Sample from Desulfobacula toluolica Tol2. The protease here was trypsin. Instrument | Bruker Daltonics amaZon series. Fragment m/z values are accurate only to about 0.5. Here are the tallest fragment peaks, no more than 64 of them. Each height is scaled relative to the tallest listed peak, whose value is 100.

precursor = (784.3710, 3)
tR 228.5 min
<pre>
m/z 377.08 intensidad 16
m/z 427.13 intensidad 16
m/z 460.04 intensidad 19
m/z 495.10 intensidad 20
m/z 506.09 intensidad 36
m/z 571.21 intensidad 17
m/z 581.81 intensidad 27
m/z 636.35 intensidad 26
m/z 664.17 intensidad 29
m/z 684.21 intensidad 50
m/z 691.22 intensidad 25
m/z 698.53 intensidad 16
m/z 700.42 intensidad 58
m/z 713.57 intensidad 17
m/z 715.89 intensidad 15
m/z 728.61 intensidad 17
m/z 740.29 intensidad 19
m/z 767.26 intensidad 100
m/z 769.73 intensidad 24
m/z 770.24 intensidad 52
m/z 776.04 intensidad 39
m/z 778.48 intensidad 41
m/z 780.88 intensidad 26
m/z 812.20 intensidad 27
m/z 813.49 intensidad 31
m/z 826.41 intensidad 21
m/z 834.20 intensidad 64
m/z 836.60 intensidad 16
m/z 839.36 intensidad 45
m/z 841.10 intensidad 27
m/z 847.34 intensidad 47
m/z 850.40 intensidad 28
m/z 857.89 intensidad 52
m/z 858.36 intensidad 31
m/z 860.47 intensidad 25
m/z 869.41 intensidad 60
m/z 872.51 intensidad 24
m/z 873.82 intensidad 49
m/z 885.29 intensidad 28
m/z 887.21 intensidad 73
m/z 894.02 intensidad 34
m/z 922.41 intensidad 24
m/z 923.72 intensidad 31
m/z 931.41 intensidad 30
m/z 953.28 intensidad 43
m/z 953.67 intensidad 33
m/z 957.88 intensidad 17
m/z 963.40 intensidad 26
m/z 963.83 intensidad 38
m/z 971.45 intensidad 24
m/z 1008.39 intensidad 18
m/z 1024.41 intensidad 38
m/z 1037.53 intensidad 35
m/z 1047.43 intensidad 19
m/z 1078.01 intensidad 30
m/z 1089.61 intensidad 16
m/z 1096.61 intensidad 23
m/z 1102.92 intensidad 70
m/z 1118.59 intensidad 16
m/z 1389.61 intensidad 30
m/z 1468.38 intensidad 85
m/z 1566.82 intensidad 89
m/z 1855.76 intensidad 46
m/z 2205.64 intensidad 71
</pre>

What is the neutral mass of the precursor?
2350.091 Da [(m/z − 1.00728) × 3].

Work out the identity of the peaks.
377.08 (y3), 506.09 (y4), 839.36 (y7), 953.28 (y8), 1024.41 (y9), 1468.38 (y13), 770.24 (y14++), 834.20 (y15++), 963.40 (y17++), 427.13 (b4), 812.20 (b7), 664.17 (b12++), 857.89 (b16++), 923.72 (b17++), 1037.53 (b19++), 1102.92 (b20++), 684.21 (b6 or y12++), 691.22 (b13-H2O++ or b13-NH3++), 778.48 (prec-H2O+++)

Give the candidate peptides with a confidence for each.
VVDIWAQATDDIANAMMEVMK
Probability: 99%

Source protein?
DNA-directed RNA polymerase subunit beta' (rpoC, K0NBF6), residues 768 to 788.

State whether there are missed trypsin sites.
No.

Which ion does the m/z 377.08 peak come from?
Peak at m/z 377.08, assigned y3: the last 3 residues (VMK), charge 1+.

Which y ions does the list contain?
y3, y4, y7, y8, y9, y13, y14, y15 and y17.